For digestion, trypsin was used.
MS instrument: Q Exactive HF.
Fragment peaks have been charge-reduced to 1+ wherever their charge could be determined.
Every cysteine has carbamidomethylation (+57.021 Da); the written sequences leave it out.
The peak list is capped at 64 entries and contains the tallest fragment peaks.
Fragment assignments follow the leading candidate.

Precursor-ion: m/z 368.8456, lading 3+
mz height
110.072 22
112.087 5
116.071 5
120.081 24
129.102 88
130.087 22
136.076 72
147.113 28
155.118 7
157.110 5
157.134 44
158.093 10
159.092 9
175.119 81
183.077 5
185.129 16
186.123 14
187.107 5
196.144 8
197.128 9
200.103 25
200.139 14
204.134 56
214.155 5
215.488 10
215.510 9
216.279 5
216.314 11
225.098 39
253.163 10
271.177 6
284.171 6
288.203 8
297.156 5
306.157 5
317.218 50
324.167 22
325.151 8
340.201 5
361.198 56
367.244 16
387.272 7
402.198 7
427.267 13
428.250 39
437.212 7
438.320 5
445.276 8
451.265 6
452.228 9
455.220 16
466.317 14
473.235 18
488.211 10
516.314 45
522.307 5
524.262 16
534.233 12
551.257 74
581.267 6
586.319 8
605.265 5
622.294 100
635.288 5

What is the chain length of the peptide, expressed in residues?
It contains 8 residues.

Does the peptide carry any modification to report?
Modifications to report: none.

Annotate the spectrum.
y1: 175.119
immonium Y: 136.076
y2: 361.198
b2: 225.098
b3: 324.167
immonium H: 110.072
y3: 524.262
y1-NH3: 158.093
immonium W: 159.092
b4: 452.228
b5: 581.267
immonium R-NH3: 112.087
b3-H2O: 306.157
y1-H2O: 157.110
y4-H2O: 635.288

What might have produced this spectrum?
SHVQEYWR (near certain)

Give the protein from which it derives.
Catalase (LOC100846426, A0A0Q3F350), residues 164 to 171.

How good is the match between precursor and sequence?
The theoretical value, m/z 368.8456, yields a relative error of +0.1 ppm.

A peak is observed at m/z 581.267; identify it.
The m/z 581.267 peak is b5, meaning the first 5 residues (SHVQE), charge 1+.

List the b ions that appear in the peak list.
b2, b3, b4 and b5.